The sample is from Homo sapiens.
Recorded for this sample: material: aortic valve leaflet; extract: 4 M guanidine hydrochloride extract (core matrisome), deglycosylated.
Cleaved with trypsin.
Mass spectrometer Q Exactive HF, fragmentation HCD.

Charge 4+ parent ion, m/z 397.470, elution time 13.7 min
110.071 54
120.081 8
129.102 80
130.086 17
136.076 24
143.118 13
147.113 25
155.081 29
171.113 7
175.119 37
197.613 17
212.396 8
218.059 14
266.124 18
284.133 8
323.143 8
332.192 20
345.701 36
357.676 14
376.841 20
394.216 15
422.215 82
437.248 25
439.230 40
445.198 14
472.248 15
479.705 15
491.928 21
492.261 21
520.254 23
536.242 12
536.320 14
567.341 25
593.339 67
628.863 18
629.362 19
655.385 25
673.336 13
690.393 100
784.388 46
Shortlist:
1. LGC(+57.02)ARPNKPGVYVR (confidence 0.99)
Modified residues: carbamidomethylation on C3
Matched intensity: 39%
Organism: Homo sapiens
Residues whose order the peaks leave open: A4-K8, Y12-V13
Assigned peaks: imm. Y = 136.076; a2 = 143.118; b2 = 171.113; y1 = 175.119; y6++ = 345.701; y3 = 437.248; int(GC(+57.02)AR) = 445.198; y13+++ = 491.928; y13+++ 13C = 492.261; y4 = 536.320; y5 = 593.339; y11++ = 628.863; y11++ 13C = 629.362; y6 = 690.393